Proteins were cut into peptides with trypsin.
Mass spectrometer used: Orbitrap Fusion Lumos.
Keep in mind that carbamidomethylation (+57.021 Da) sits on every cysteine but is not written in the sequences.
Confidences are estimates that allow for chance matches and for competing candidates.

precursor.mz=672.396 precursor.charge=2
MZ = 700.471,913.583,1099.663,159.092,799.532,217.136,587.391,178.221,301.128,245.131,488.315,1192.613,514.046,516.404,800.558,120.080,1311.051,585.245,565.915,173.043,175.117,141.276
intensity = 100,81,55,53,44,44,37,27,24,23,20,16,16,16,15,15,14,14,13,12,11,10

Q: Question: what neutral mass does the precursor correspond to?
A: It is 1342.777 Da, since (m/z − 1.00728) × 2 gives that value.

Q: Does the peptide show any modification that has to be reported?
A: Nope.

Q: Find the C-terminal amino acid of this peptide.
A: Residue: arginine (R).

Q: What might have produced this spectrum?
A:
- MLWNVIVSIIR - firm, 99%

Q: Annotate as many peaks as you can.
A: 175.117 is y1 +R, 488.315 is y4 +SII, 587.391 is y5 +V, 700.471 is y6 +I, 799.532 is y7 +V, 913.583 is y8 +N, 1099.663 is y9 +W, 245.131 is b2 +ML, 217.136 is a2, 301.128 is WN internal, 159.092 is W immonium

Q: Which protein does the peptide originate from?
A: Retinal-specific phospholipid-transporting ATPase ABCA4 (ABCA4, P78363), residues 2108 to 2118.

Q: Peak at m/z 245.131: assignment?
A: The signal at m/z 245.131 corresponds to b2, namely the first 2 residues (ML), charge 1+.

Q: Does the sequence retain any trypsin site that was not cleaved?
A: No site was missed.

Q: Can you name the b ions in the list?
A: b2.